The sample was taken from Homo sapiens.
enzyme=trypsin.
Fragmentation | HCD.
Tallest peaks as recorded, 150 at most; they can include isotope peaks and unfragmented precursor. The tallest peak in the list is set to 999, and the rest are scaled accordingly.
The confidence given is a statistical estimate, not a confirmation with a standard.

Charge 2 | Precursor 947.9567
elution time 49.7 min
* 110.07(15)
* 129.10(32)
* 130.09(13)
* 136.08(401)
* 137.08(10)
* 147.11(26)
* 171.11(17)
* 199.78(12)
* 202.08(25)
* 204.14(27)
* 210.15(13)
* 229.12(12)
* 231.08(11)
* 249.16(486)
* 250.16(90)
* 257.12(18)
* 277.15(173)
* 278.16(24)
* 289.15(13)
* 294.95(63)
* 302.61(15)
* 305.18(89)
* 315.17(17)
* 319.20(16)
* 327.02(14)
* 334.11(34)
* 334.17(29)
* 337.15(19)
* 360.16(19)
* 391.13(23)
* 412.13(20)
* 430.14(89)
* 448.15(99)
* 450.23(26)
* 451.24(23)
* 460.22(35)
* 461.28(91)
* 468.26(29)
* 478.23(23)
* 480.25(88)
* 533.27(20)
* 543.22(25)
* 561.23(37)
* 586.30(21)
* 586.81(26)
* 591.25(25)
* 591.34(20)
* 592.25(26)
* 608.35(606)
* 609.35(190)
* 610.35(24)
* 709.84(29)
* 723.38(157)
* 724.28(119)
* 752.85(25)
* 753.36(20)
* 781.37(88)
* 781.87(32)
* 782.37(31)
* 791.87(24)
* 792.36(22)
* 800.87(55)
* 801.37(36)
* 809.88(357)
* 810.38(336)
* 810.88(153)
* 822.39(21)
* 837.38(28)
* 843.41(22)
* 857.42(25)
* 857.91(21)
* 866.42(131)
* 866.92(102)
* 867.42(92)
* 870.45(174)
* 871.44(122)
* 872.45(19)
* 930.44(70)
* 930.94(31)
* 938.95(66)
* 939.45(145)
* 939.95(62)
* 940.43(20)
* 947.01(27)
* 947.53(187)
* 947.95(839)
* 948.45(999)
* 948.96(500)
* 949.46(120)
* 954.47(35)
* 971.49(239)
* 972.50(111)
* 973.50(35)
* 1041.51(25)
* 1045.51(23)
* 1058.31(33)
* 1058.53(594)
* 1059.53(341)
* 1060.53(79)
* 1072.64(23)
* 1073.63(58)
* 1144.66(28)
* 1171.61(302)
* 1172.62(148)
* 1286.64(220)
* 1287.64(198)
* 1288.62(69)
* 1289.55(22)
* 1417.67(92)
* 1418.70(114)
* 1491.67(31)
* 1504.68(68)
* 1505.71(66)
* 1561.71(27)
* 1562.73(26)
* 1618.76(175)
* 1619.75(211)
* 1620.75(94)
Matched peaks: 147.11: y_1 +K | 204.14: y_2 +G | 305.18: y_3 +T | 461.28: y_4 +R | 608.35: y_5 +F | 723.38: y_6 +D | 870.45: y_7 +F | 971.49: y_8 +T | 1058.53: y_9 +S | 1171.61: y_10 +L | 586.30: y_10^2 | 1286.64: y_11 +D | 1417.67: y_12 +M | 752.85: y_13^2 +S | 1561.71: y_14 +G | 781.37: y_14^2 | 1618.76: y_15 +G | 809.88: y_15^2 | 866.42: y_16^2 +L | 277.15: b_2 +YL | 334.17: b_3 +G | 478.23: b_5 +GS | 837.38: b_8 +MDL | 129.10: y_1-H2O | 130.09: y_1-NH3 | 954.47: y_8-NH3 | 1041.51: y_9-NH3 | 800.87: y_15-H2O^2 | 857.42: y_16-H2O^2 | 460.22: b_5-H2O | 591.25: b_6-H2O | 249.16: a_2 | 450.23: a_5 | 938.95: precursor-H2O^2 | 939.45: precursor-NH3^2 | 947.95: precursor^2 | 171.11: internal-LG | 202.08: internal-GGS | 229.12: internal-DL | 315.17: internal-LGGS | 334.11: internal-SMD | 360.16: internal-MDL | 391.13: internal-GSMD | 136.08: imm(Y) | 137.08: imm(Y) M+1 | 250.16: a_2 M+1 | 278.16: b_2 M+1 | 609.35: y_5 M+1 | 610.35: y_5 M+2 | 753.36: y_13^2 M+1 | 781.87: y_14^2 M+1 | 782.37: y_14^2 M+2 | 801.37: y_15-H2O^2 M+1 | 810.38: y_15^2 M+1 | 810.88: y_15^2 M+2 | 866.92: y_16^2 M+1 | 867.42: y_16^2 M+2 | 871.44: y_7 M+1 | 872.45: y_7 M+2 | 939.95: precursor-NH3^2 M+1 | 948.45: precursor^2 M+1 | 948.96: precursor^2 M+2 | 949.46: precursor^2 M+3 | 972.50: y_8 M+1 | 973.50: y_8 M+2 | 1059.53: y_9 M+1 | 1060.53: y_9 M+2 | 1172.62: y_10 M+1 | 1287.64: y_11 M+1 | 1562.73: y_14 M+1 | 1619.75: y_15 M+1 | 1620.75: y_15 M+2
Proposed peptide: YLGGSMDLSTFDFRTGK
Confidence: 0.99
Molecular formula: C84H127N21O27S; Precursor error: +3.0 ppm; Share of listed intensity explained: 85%; Backbone bonds with an ion: 16 of 16; Protein match: Methyl-CpG-binding domain protein 3 (MBD3, O95983); Organism: Homo sapiens; Precursor neutral mass: 1893.899 Da